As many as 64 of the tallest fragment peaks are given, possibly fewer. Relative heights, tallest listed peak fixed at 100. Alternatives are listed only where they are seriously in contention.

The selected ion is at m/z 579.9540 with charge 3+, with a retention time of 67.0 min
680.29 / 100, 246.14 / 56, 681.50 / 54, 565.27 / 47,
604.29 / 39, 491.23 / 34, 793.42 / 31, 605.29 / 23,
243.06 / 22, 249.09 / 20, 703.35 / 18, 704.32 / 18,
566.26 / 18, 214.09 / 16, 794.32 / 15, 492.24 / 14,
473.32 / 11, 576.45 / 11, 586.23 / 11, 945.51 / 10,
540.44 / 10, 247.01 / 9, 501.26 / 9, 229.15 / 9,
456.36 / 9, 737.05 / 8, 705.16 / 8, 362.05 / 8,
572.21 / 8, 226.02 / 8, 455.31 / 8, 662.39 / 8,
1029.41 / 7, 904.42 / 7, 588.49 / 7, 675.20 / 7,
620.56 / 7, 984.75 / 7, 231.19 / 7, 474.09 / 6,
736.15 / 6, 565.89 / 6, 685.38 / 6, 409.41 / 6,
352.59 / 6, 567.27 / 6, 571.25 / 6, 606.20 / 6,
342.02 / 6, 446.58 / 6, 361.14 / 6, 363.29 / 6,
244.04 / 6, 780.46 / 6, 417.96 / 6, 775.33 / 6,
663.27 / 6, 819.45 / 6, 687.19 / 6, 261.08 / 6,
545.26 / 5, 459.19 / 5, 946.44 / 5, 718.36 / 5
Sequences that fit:
1. TM(ox)LEIVNQLDGFDAR | confident
Molecular formula: C74H120N20O26S | Theoretical neutral mass: 1736.8403 Da | Mass error: -0.1 ppm | Protein match: 26S proteasome regulatory subunit 7 homolog A (RPT1A, Q9SSB5) | Neutral mass: 1736.840 Da | Order not fixed by the main ion series: T1-M2, L3-E4, N7-Q8, G11-F12, A14-R15
Peak identities:
y2-NH3 229.15
y2 246.14
b2 249.09
y3 361.14
b8^2 473.32
b4 491.23
b4+i 492.24
y5 565.27
b5-H2O 586.23
b5 604.29
y6 680.29
b6-H2O 685.38
b6 703.35
y7-H2O 775.33
y7 793.42
y7+i 794.32
y8-NH3 904.42
b8 945.51
b8+i 946.44

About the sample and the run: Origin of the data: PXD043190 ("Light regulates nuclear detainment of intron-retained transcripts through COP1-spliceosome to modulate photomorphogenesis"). Organism(s): Arabidopsis thaliana. The sample was digested using trypsin. Mass spectrometer Orbitrap Fusion, fragmentation HCD. The fragment scans are low resolution (about ±0.5 m/z).